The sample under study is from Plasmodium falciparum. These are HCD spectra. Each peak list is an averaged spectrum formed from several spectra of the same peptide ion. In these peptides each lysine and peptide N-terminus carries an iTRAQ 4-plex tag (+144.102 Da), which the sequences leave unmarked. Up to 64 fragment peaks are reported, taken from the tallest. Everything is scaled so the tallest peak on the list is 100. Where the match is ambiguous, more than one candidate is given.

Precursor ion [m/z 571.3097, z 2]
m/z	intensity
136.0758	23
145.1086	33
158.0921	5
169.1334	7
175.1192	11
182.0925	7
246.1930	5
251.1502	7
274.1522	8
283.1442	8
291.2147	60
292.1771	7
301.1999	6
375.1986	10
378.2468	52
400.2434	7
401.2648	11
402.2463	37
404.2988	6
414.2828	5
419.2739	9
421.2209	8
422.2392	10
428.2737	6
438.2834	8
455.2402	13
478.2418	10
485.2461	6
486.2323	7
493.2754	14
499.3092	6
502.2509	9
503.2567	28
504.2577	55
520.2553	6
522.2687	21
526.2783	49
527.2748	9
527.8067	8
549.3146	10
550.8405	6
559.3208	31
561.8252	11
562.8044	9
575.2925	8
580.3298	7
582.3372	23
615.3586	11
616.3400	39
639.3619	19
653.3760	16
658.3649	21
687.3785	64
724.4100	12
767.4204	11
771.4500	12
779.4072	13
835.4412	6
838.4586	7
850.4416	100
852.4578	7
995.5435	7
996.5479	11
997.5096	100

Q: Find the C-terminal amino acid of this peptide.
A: Arginine, i.e. R.

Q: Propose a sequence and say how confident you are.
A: FYALQAER
ID confidence: high, 99%
Not ruled out: none in contention

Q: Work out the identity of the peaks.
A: 175.1192 [y1 +R], 375.1986 [y3 +AE], 503.2567 [y4 +Q], 616.3400 [y5 +L], 687.3785 [y6 +A], 850.4416 [y7 +Y], 292.1771 [b1 +F], 455.2402 [b2 +Y], 526.2783 [b3 +A], 639.3619 [b4 +L], 767.4204 [b5 +Q], 838.4586 [b6 +A], 158.0921 [y1-NH3], 485.2461 [y4-H2O], 486.2323 [y4-NH3], 136.0758 [Imm-Y], 145.1086 [whole tag], 527.2748 [b3 isotope]

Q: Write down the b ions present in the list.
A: b1, b2, b3, b4, b5 and b6.

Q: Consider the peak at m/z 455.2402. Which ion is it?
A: The ion observed at m/z 455.2402 is b2. It represents the first 2 residues (FY), charge 1+.